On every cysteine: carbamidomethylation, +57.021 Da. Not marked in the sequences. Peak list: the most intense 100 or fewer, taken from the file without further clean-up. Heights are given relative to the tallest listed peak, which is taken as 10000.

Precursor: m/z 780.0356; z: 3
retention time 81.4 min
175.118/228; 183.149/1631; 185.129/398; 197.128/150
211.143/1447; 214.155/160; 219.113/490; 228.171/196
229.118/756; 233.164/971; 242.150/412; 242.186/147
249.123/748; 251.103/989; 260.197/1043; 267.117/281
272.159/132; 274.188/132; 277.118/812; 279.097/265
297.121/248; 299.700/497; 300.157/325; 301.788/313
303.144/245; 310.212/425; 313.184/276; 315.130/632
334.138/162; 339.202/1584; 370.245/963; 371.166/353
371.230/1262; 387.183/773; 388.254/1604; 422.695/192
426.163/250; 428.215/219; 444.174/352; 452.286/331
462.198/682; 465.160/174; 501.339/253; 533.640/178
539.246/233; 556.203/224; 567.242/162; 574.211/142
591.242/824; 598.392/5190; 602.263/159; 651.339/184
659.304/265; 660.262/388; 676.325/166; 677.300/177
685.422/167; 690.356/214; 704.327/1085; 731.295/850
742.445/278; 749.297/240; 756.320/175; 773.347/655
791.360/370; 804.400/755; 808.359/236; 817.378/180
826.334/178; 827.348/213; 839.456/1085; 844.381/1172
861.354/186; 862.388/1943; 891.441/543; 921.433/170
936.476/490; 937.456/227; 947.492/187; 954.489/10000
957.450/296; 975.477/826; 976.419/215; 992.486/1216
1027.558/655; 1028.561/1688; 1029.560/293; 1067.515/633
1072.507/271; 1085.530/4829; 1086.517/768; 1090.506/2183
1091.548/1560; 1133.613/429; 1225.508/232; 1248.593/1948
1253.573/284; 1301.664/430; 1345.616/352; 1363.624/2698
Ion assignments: 183.149 is internal PI-CO, 185.129 is internal AI, 211.143 is internal PI, 214.155 is internal IQ-CO, 229.118 is internal ID, 242.150 is internal IQ, 242.186 is y2-H2O+, 249.123 is a2+, 251.103 is internal DY-CO, 260.197 is y2+, 272.159 is internal LSA, 277.118 is b2+, 279.097 is internal DY, 297.121 is internal EGQ-H2O, 299.700 is y5++, 300.157 is internal AID, 315.130 is internal EGQ, 334.138 is b3+, 339.202 is internal PIQ, 370.245 is y3-H2O+, 371.230 is y3-NH3+, 388.254 is y3+, 428.215 is internal GQEL, 444.174 is internal EGQE, 452.286 is internal PIQL, 462.198 is b4+, 501.339 is y4+, 574.211 is b5-NH3+, 591.242 is b5+, 598.392 is y5+, 685.422 is y6+, 704.327 is b6+, 742.445 is y7+, 773.347 is b7-H2O+, 791.360 is b7+, 839.456 is y8+, 844.381 is b8-H2O+, 862.388 is b8+, 936.476 is y9-H2O+, 937.456 is y9-NH3+, 954.489 is y9+, 975.477 is b9+, 1067.515 is y10-H2O+, 1085.530 is y10+, 1090.506 is b10+, 1248.593 is y11+, 1253.573 is b11+, 1345.616 is y12-H2O+, 1363.624 is y12+
Best candidate: FEGQELSAIDYMDD(-18.01)GSPIQLK
P(correct): 80%
Alternatives: FEGQELSAIDYMD(-18.01)DGSPIQLK [10%]
Taxon: Sordaria macrospora; Observed mass: 2337.085 Da

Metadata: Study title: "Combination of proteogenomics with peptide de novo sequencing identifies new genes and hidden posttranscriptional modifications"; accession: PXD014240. The sample material stems from Sordaria macrospora. The sample: strain: R19027 (wild type); genotype: wild type; genome: PRJNA391581; material: mycelium; time: 7 days; medium: BMM liquid medium; method: trypsin digestion, pH 8. The proteins had been digested by trypsin.